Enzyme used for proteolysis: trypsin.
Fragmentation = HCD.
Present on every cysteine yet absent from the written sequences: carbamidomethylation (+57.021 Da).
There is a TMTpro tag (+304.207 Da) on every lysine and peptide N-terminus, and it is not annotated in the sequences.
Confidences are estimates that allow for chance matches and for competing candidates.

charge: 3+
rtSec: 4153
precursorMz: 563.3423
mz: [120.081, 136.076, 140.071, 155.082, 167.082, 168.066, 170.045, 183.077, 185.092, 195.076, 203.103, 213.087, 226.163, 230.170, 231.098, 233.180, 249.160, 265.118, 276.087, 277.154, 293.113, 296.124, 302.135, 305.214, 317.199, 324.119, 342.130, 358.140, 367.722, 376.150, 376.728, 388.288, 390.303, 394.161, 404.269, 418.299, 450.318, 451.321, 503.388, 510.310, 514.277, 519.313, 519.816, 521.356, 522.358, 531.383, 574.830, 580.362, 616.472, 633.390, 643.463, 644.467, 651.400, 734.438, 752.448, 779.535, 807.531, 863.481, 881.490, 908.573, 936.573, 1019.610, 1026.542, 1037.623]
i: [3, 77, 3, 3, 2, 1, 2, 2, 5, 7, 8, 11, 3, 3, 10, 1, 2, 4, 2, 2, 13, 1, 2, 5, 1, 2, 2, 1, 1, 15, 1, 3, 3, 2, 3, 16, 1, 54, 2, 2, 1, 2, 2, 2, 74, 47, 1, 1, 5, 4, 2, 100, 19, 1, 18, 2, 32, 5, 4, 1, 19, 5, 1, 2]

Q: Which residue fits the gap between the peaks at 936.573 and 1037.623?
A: Here the gap is 101.050, a match for threonine (T) with its residue mass of 101.048.

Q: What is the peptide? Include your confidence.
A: LLIYETEAK (very high)

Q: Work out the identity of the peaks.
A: y1+ +K = 451.321 | y1++ = 226.163 | y2+ +A = 522.358 | y3+ +E = 651.400 | y4+ +T = 752.448 | y4++ = 376.728 | y5+ +E = 881.490 | b1+ +L = 418.299 | b2+ +L = 531.383 | b3+ +I = 644.467 | b4+ +Y = 807.531 | b5+ +E = 936.573 | b6+ +T = 1037.623 | y3-H2O+ = 633.390 | y3-H2O++ = 317.199 | y4-H2O+ = 734.438 | y4-H2O++ = 367.722 | y5-H2O+ = 863.481 | y6-H2O+ = 1026.542 | b6-H2O+ = 1019.610 | a1+ = 390.303 | a2+ = 503.388 | a3+ = 616.472 | a4+ = 779.535 | a5+ = 908.573 | int(ET-CO) = 203.103 | int(ET-H2O) = 213.087 | int(ET) = 231.098 | int(IY-CO) = 249.160 | int(YE-CO) = 265.118 | int(IY) = 277.154 | int(YE) = 293.113 | int(TEA) = 302.135 | int(YET-H2O) = 376.150 | int(YET) = 394.161 | Imm-Y = 136.076 | cleaved tag = 305.214

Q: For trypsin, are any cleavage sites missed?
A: None.